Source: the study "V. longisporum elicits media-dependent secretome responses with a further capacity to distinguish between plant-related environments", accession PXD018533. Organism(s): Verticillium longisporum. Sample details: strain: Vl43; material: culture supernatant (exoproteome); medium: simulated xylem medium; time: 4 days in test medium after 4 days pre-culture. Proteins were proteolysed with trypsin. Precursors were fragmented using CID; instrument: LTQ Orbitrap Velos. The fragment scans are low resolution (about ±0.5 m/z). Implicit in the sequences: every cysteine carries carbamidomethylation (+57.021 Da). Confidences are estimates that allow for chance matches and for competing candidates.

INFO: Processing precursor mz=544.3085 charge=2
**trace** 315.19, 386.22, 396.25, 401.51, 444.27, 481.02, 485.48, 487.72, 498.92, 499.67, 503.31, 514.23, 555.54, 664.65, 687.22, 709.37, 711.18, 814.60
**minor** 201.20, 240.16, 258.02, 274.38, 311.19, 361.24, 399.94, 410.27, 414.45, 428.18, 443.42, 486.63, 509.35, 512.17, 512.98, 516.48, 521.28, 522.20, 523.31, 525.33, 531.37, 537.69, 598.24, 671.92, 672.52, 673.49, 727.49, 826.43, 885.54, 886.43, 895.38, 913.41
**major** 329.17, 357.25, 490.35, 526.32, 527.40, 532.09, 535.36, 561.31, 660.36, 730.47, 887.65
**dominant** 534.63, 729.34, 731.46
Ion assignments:
361.24 y3 +SVR
490.35 y4 +E
561.31 y5 +A
660.36 y6 +V
731.46 y7 +A
887.65 y9 +GV
201.20 b2 +LS
258.02 b3 +G
357.25 b4 +V
428.18 b5 +A
527.40 b6 +V
598.24 b7 +A
727.49 b8 +E
814.60 b9 +S
913.41 b10 +V
240.16 b3-H2O
410.27 b5-H2O
509.35 b6-H2O
709.37 b8-H2O
329.17 a4
885.54 a10
535.36 precursor-H2O++
Possible sequences:
1. LSGVAVAESVR, very strong
Modified residues: none
Molecular formula: C46H82N14O16
Calculated monoisotopic mass: 1086.6033 Da
Precursor error: -0.8 ppm
Intensity explained: 53%
Backbone bonds with an ion: 9 of 10
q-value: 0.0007
Neutral mass: 1086.602 Da
Specificity: one end was not made by the enzyme
Order taken from the database: L1-S2